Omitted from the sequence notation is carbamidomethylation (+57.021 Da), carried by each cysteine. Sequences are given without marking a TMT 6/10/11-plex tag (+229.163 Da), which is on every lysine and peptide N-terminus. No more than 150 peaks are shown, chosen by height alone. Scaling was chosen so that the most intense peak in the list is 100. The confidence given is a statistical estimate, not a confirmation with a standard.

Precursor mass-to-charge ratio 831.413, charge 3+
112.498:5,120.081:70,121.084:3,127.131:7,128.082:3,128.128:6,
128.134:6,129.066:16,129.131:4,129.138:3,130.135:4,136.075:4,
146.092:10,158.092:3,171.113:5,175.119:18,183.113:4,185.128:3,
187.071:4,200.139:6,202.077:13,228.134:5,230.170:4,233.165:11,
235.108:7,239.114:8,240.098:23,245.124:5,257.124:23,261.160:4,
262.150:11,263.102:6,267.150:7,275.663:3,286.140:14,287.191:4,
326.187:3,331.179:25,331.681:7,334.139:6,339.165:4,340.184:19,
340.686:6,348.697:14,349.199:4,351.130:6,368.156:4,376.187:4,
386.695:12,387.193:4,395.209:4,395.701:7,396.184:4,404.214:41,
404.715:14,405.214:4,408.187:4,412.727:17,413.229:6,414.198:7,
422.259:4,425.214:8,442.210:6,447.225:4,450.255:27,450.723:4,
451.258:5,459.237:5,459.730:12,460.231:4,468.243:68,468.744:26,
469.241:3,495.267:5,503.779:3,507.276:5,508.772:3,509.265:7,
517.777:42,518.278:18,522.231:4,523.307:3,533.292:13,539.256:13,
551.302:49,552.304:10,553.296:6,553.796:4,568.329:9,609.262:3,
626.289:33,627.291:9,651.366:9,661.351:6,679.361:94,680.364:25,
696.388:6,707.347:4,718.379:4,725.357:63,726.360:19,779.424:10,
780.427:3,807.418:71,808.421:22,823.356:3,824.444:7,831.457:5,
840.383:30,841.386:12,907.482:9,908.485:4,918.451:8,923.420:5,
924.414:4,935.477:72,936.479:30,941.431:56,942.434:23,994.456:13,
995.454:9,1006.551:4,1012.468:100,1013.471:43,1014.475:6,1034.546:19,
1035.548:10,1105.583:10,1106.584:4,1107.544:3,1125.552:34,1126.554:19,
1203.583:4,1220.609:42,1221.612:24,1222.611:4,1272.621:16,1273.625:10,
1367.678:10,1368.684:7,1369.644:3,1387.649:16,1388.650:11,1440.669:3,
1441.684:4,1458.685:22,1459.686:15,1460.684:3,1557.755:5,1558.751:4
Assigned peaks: 175.119 [y1 +R] | 262.150 [y2 +S] | 425.214 [y3 +Y] | 539.256 [y4 +N] | 626.289 [y5 +S] | 725.357 [y6 +V] | 840.383 [y7 +D] | 941.431 [y8 +T] | 1012.468 [y9 +A] | 1125.552 [y10 +I] | 1272.621 [y11 +F] | 1387.649 [y12 +D] | 1458.685 [y13 +A] | 1557.755 [y14 +V] | 287.191 [b1 +G] | 450.255 [b2 +Y] | 551.302 [b3 +T] | 679.361 [b4 +Q] | 807.418 [b5 +Q] | 935.477 [b6 +Q] | 1034.546 [b7 +V] | 1105.583 [b8 +A] | 1220.609 [b9 +D] | 1367.678 [b10 +F] | 158.092 [y1-NH3] | 245.124 [y2-NH3] | 408.187 [y3-NH3] | 522.231 [y4-NH3] | 609.262 [y5-NH3] | 707.347 [y6-H2O] | 823.356 [y7-NH3] | 923.420 [y8-H2O] | 994.456 [y9-H2O] | 1107.544 [y10-H2O] | 1369.644 [y12-H2O] | 1440.669 [y13-H2O] | 533.292 [b3-H2O] | 661.351 [b4-H2O] | 918.451 [b6-NH3] | 1203.583 [b9-NH3] | 422.259 [a2] | 523.307 [a3] | 651.366 [a4] | 779.424 [a5] | 907.482 [a6] | 1006.551 [a7] | 171.113 [internal VA] | 185.128 [internal IA] | 187.071 [internal AD] | 200.139 [internal QV-CO] | 228.134 [internal QV] | 233.165 [internal FI-CO] | 235.108 [internal DF-CO] | 257.124 [internal QQ] | 261.160 [internal FI] | 263.102 [internal DF] | 286.140 [internal VAD] | 334.139 [internal ADF] | 376.187 [internal DFI] | 414.198 [internal QVAD] | 447.225 [internal ADFI] | 120.081 [Imm-F] | 136.075 [Imm-Y] | 230.170 [tag ion] | 127.131 [tag reporter] | 128.128 [tag reporter] | 128.134 [tag reporter] | 129.131 [tag reporter] | 129.138 [tag reporter] | 130.135 [tag reporter] | 121.084 [Imm-F iso1] | 451.258 [b2 iso1] | 552.304 [b3 iso1] | 627.291 [y5 iso1] | 680.364 [b4 iso1] | 726.360 [y6 iso1] | 780.427 [a5 iso1] | 808.421 [b5 iso1] | 841.386 [y7 iso1] | 908.485 [a6 iso1] | 936.479 [b6 iso1] | 942.434 [y8 iso1] | 995.454 [y9-H2O iso1] | 1013.471 [y9 iso1] | 1014.475 [y9 iso2] | 1035.548 [b7 iso1] | 1106.584 [b8 iso1] | 1126.554 [y10 iso1] | 1221.612 [b9 iso1] | 1222.611 [b9 iso2] | 1273.625 [y11 iso1] | 1368.684 [b10 iso1] | 1388.650 [y12 iso1] | 1441.684 [y13-H2O iso1] | 1459.686 [y13 iso1] | 1460.684 [y13 iso2] | 1558.751 [y14 iso1]
Best match: GYTQQQVADFIATDVSNYSR
Match confidence: very high
Elemental formula: C106[13C]4H167N28[15N]O37
Calculated monoisotopic mass: 2491.2182 Da
Explained intensity: 73%
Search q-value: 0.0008
Observed mass: 2491.217 Da
Order not fixed by the main ion series: none

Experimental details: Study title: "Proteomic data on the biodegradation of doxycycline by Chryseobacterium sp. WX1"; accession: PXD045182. The sample comes from Chryseobacterium sp. P567. The sample: strain: WX1; material: cells; time: 24 h; medium: doxycycline degradation medium. Cleaved with trypsin. The spectra come from Orbitrap Exploris 480, and fragmentation was by HCD.